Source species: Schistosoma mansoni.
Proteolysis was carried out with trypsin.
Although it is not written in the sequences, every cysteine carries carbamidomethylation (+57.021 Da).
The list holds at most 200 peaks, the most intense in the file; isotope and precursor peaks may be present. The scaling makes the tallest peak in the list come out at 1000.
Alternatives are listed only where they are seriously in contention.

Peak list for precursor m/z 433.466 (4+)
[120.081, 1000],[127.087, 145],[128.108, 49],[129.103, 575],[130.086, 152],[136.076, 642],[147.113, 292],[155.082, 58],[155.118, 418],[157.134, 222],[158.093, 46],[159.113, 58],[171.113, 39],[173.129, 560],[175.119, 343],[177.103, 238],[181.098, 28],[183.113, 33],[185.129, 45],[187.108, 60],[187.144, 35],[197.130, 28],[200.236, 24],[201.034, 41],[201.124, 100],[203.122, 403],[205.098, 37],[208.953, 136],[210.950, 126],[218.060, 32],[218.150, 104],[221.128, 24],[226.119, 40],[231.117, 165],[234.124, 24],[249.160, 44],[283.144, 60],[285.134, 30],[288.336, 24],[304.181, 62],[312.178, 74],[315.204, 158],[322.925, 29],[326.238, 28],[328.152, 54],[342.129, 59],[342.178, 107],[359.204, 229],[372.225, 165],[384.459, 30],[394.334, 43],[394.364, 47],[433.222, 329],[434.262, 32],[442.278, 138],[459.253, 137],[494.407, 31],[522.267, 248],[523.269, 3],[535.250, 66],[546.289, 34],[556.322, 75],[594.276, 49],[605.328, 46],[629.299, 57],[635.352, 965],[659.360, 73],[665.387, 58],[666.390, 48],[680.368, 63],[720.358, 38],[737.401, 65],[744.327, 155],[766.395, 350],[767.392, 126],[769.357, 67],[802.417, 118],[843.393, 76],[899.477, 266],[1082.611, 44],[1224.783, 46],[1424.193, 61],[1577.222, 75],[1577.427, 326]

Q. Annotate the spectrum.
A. 147.113 is y1, 218.150 is y2, 315.204 is y3, 372.225 is y4, 459.253 is y5, 546.289 is y6, 201.124 is b2, 659.360 is b6, 129.103 is y1-H2O, 130.086 is y1-NH3, 221.128 is y5-H2O++, 183.113 is b2-H2O, 173.129 is a2, 226.119 is int. GPA, 120.081 is imm. F, 136.076 is imm. Y

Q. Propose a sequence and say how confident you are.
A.
1. SIIHAHFTYDSSGPAK (0.90)